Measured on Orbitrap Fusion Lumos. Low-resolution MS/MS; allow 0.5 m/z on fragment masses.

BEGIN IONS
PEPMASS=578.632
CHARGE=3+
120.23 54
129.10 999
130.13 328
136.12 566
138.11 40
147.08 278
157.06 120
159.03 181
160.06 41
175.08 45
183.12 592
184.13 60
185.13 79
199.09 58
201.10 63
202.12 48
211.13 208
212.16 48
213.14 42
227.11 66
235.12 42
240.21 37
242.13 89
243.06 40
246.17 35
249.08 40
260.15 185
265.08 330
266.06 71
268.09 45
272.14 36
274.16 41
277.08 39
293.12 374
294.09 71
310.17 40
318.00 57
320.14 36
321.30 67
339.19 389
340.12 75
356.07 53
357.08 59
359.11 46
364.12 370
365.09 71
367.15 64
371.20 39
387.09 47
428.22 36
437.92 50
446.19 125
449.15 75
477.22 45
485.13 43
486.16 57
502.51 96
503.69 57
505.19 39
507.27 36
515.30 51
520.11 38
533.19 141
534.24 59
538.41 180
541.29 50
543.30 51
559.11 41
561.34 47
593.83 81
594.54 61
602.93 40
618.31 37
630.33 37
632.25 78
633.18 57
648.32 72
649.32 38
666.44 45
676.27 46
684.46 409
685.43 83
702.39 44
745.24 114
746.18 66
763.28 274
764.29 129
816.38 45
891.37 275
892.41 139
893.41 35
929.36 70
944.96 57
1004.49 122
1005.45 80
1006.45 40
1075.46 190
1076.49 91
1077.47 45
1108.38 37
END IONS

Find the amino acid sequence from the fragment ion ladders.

The precursor has m/z 578.632 and charge 3+, which gives a neutral mass of 1732.874 Da.

Start at 19.018 (water plus a proton) and follow the y series from the C-terminus:
y1 147.08: +128.06 = K/Q
y2 260.15: +113.07 = L/I
y3 446.19: +186.04 = W
y4 533.19: +87.00 = S
y5 648.32: +115.13 = D
y6 763.28: +114.96 = D
y7 891.37: +128.09 = K/Q
y8 1004.49: +113.12 = L/I
y9 1075.46: +70.97 = A
From: last y ion; to: whole peptide (MH+); difference: 658.42 = a gap (residues unknown)

b ladder, starting at 1.007 for a proton, read from the N-terminus:
b2 211.13: +210.12 = a gap that fits L/I + P (order open)
b3 268.09: +56.96 = G
b4 367.15: +99.06 = V

Joining the ladders at b 367.15 and y 1075.46: 292.28 = a gap that fits E + Y (order open)

These steps get as far as <210.12>GV<292.28>AL(K/Q)DDSWL(K/Q), leaving the gaps open. L stands for leucine or isoleucine, which have the same mass.

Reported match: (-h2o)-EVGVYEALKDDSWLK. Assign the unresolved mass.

210.12: (-h2o)-EV, 210.100 by calculation
292.28: YE, 292.106 by calculation
Peptide mass: 1732.867 Da (calculated).

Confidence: confident, 99%
Identified fragments:
129.10,y1-H2O
183.12,a2
136.12,immonium Y
684.46,y11 2+
147.08,y1
891.37,y7
763.28,y6
211.13,b2
1075.46,y9
260.15,y2
159.03,immonium W
538.41,y9 2+
533.19,y4
892.41,y7 isotope
764.29,y6 isotope
446.19,y3
1004.49,y8
745.24,y6-H2O
502.51,y8 2+ or y13-H2O 3+
1076.49,y9 isotope
242.13,y2-H2O
593.83,y10-H2O 2+
1005.45,y8 isotope
648.32,y5
746.18,y6-H2O isotope
367.15,b4
534.24,y4 isotope
486.16,b9 2+
268.09,b3
649.32,y5 isotope
428.22,y3-H2O